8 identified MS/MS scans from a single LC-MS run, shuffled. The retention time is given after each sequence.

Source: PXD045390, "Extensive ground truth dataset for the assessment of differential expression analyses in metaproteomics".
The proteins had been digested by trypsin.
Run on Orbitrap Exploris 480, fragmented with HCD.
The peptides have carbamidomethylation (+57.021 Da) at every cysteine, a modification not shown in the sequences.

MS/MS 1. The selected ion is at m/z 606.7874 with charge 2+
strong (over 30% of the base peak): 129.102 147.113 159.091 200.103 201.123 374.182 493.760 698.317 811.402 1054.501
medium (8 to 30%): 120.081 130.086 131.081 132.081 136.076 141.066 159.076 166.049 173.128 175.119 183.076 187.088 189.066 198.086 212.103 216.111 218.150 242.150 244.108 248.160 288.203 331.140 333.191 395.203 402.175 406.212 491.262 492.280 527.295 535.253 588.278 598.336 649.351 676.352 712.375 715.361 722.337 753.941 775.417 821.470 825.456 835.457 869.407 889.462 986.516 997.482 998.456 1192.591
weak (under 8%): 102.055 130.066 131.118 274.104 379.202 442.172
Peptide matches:
1. ASGWLYEGMAK (confidence 99%)
Fragment ions:
- imm. E, 102.055
- y1-H2O, 129.102
- y1-NH3, 130.086
- a2, 131.081
- imm. Y, 136.076
- b2-H2O, 141.066
- y1, 147.113
- b2, 159.076
- imm. W, 159.091
- b3-H2O, 198.086
- y2-NH3, 201.123
- internal-GW-CO, 216.111
- y2, 218.150
- internal-GW, 244.108
- internal-SGW, 331.140
- a4, 374.182
- b4, 402.175
- y4, 406.212
- y5, 535.253
- y6, 698.317
- y7, 811.402
- y8, 997.482
- y9, 1054.501
Retention time: 78.3 min

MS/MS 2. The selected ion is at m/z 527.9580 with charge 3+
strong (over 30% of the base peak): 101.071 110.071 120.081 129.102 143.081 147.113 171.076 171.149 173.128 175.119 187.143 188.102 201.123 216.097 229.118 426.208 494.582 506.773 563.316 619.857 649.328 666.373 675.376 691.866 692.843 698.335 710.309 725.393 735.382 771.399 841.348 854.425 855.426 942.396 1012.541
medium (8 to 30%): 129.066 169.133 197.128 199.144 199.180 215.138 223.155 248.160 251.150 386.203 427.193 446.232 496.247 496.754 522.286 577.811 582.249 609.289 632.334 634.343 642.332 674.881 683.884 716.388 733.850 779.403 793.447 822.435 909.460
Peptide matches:
1. NTQLILQHETGVTK (confidence 99%)
Fragment ions:
- imm. Q, 101.071
- imm. H, 110.071
- y1-H2O, 129.102
- y1, 147.113
- a2, 188.102
- b2, 216.097
- y2, 248.160
- y7^2, 386.203
- y9^2, 506.773
- precursor-NH3^3, 522.286
- y10^2, 563.316
- y11^2, 619.857
- y6, 634.343
- y12-H2O^2, 674.881
- y12-NH3^2, 675.376
- y12^2, 683.884
- y7, 771.399
- y9, 1012.541
Retention time: 54.1 min

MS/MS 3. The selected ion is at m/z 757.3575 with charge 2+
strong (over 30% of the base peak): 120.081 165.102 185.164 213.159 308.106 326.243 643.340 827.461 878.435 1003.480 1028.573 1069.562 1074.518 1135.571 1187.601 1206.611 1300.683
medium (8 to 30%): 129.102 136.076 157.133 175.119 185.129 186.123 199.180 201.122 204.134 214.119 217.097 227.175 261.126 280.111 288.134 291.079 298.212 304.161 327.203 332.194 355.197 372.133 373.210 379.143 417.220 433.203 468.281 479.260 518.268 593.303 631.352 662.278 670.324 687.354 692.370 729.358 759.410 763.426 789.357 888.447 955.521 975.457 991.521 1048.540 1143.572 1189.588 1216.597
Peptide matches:
1. FCASGLDAVNFGAGK (confidence 99%)
Fragment ions:
- imm. F, 120.081
- y1-H2O, 129.102
- y2-H2O, 186.123
- y2, 204.134
- a2, 280.111
- b2, 308.106
- y4, 332.194
- b3, 379.143
- y5, 479.260
- y6, 593.303
- y7, 692.370
- y9, 878.435
- y10, 991.521
- y11, 1048.540
- y12, 1135.571
- y13-NH3, 1189.588
- y13, 1206.611
Likely interfering peptide: VILLADEQLTGNAR, charge 2, m/z 756.92; its peaks: y1 175.119, b2 213.159, b3 326.243, y4 417.220, y5 518.268, y6 631.352, y7 759.410, y8 888.447, y9 1003.480, y10 1074.518, y11 1187.601, y12 1300.683
Retention time: 89.7 min

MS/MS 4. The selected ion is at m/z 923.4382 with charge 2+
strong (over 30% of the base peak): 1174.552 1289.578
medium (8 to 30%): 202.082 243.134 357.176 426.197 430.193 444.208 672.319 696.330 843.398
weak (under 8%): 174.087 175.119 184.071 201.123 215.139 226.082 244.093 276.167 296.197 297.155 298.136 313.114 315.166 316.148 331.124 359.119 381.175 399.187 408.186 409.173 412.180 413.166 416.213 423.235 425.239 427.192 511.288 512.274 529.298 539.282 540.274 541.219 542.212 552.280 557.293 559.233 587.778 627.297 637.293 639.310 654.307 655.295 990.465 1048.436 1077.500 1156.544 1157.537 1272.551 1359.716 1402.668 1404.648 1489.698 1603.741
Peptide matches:
1. LENSLDPSFFGSEFTR (confidence 99%)
Fragment ions:
- internal-NS-CO, 174.087
- y1, 175.119
- internal-NS-H2O, 184.071
- internal-SL, 201.123
- internal-NS, 202.082
- a2, 215.139
- internal-EN-H2O, 226.082
- b2, 243.134
- internal-EN, 244.093
- y2, 276.167
- internal-NSL-H2O, 297.155
- internal-ENS-H2O, 313.114
- internal-NSL, 315.166
- internal-SLD, 316.148
- internal-ENS, 331.124
- b3, 357.176
- a4, 416.213
- y3, 423.235
- b4-H2O, 426.197
- internal-NSLD, 430.193
- b4, 444.208
- a5, 529.298
- b5-H2O, 539.282
- y4, 552.280
- b5, 557.293
- y10^2, 587.778
- y5, 639.310
- b6-H2O, 654.307
- b6-NH3, 655.295
- b6, 672.319
- y6, 696.330
- y7, 843.398
- y8, 990.465
- y9, 1077.500
- y10-H2O, 1156.544
- y10, 1174.552
- y11-NH3, 1272.551
- y11, 1289.578
- y12, 1402.668
- y13, 1489.698
- y14, 1603.741
Retention time: 116.0 min

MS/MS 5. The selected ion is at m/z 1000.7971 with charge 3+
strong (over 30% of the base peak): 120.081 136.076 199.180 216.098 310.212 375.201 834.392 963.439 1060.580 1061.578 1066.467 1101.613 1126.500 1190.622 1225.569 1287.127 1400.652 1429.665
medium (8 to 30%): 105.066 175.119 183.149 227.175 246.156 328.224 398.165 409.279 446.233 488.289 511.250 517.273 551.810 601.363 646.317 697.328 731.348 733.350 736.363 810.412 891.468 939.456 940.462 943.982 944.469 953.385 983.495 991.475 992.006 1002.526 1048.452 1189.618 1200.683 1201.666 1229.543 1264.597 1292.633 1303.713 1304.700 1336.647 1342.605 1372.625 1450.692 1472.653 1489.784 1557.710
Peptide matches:
1. SQYGETSEAIYLTQGFVYETSEAAEAR (confidence 99%)
Fragment ions:
- imm. F, 120.081
- imm. Y, 136.076
- y1, 175.119
- b2, 216.098
- y2, 246.156
- y3, 375.201
- y4, 446.233
- y5, 517.273
- y6, 646.317
- y7, 733.350
- y8, 834.392
- b9, 953.385
- y9, 963.439
- b10-H2O, 1048.452
- b10, 1066.467
- y10, 1126.500
- y11, 1225.569
- b11, 1229.543
- b12, 1342.605
- y12, 1372.625
- y13, 1429.665
- y14, 1557.710
Likely interfering peptide: LPNGEWLEPQTFIAEVR, charge 2, m/z 1000.02; its peaks: b5 511.250, b6 697.328, b7 810.412, b8 939.456, y9 1060.580, y10 1189.618
Retention time: 119.9 min

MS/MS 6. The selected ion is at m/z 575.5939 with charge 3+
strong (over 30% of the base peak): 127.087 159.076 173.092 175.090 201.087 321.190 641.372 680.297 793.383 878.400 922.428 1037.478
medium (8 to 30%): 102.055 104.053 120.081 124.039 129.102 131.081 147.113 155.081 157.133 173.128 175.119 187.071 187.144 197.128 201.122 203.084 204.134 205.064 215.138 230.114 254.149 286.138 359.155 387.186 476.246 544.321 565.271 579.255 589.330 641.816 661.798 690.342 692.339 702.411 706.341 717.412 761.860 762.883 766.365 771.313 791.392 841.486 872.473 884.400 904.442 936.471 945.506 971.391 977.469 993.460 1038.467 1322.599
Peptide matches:
1. AMTVDAVDMTGADKDGK (confidence 90%)
Fragment ions:
- imm. M, 104.053
- y1-H2O, 129.102
- y1, 147.113
- a2, 175.090
- b2, 203.084
- y2, 204.134
- y13^2, 661.798
- y7, 690.342
- y15^2, 761.860
- y8, 791.392
- y9, 922.428
- y13, 1322.599
Likely interfering peptide: SAAEIDGFADR, charge 2, m/z 576.27; its peaks: b2 159.076, y1 175.119, b3 230.114, b4 359.155, y5 565.271, y6 680.297, y7 793.383, y9 993.460
Retention time: 62.8 min

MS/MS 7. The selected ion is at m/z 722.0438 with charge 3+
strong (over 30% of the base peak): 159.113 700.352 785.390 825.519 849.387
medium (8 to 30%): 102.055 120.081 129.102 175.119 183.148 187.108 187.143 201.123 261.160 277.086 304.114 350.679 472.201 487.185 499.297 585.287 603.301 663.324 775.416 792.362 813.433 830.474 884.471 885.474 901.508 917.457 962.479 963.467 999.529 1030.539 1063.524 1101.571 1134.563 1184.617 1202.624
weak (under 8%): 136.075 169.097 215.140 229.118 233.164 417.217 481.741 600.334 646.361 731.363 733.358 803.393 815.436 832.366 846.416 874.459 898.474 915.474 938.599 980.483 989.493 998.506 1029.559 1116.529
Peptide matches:
1. SVSDTIKDAIATIGENM(+15.99)NLR (confidence 90%)
Fragment ions:
- imm. E, 102.055
- a2, 159.113
- b2-H2O, 169.097
- y1, 175.119
- b2, 187.108
- internal-TI-CO, 187.143
- internal-TI, 215.140
- b5-H2O, 472.201
- y8^2, 481.741
- b6-H2O, 585.287
- b6, 603.301
- y5, 663.324
- y7-CH4SO, 785.390
- y6, 792.362
- y7-NH3, 832.366
- b8, 846.416
- y7, 849.387
- y8-CH4SO, 898.474
- b9, 917.457
- y8, 962.479
- y18-H2O^2, 980.483
- y18^2, 989.493
- b10, 1030.539
- y9, 1063.524
- b11, 1101.571
- y10-H2O, 1116.529
- y10, 1134.563
- b12-H2O, 1184.617
- b12, 1202.624
Likely interfering peptide: TSDPAIFAAGDCAALPWQGGR, charge 3, m/z 721.01; its peaks: b3 304.114, y4 417.217, y6 700.352, b8 803.393, y7 813.433, y8 884.471
Retention time: 113.9 min

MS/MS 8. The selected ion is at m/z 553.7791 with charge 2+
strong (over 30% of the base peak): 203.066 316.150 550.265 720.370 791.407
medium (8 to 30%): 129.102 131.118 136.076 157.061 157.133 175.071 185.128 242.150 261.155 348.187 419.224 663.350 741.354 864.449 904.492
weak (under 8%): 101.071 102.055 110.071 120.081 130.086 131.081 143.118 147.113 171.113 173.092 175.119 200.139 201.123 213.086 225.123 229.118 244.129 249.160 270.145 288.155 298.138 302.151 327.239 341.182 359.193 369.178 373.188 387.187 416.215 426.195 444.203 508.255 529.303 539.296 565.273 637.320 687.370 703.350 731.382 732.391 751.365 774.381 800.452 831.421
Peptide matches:
1. SDLAGIMASNK (confidence 99%)
Fragment ions:
- y1-H2O, 129.102
- y1-NH3, 130.086
- internal-GI-CO, 143.118
- y1, 147.113
- internal-LA-CO, 157.133
- internal-GI, 171.113
- a2, 175.071
- internal-LA, 185.128
- internal-DL-CO, 201.123
- b2, 203.066
- internal-DL, 229.118
- internal-LAG, 242.150
- y2-NH3, 244.129
- y2, 261.155
- a3, 288.155
- b3-H2O, 298.138
- internal-GIM, 302.151
- b3, 316.150
- y3, 348.187
- a4, 359.193
- b4-H2O, 369.178
- internal-AGIM, 373.188
- b4, 387.187
- y4, 419.224
- b5-H2O, 426.195
- y5, 550.265
- y6, 663.350
- y7-NH3, 703.350
- y7, 720.370
- b8-H2O, 741.354
- y8-NH3, 774.381
- y8, 791.407
- y9, 904.492
Retention time: 66.0 min